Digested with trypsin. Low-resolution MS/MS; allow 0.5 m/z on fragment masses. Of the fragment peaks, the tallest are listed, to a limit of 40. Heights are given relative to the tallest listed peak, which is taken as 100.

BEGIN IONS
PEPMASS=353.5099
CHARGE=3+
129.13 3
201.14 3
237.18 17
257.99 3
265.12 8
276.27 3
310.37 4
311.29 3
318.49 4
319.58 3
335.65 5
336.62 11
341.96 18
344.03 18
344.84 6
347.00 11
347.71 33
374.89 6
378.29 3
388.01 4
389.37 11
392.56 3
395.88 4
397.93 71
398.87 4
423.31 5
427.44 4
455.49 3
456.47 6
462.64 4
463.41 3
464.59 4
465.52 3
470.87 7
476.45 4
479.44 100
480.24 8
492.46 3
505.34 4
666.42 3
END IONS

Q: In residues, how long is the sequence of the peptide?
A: 8 residues.

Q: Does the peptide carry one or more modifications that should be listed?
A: No reportable modification.

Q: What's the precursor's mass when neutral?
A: 1057.508 Da = 3 × (m/z − 1.00728).

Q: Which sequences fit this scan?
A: TYKDQFEK
How sure: firm, 99%
Competing matches: -

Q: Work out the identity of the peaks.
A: [(423.31, "y3+"), (666.42, "y5+"), (397.93, "y6++"), (479.44, "y7++"), (265.12, "b2+"), (129.13, "y1-H2O+"), (237.18, "a2+"), (347.71, "parent-H2O+++")]

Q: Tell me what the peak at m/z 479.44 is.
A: m/z 479.44, ion y7++, the last 7 residues (YKDQFEK), charge 2+.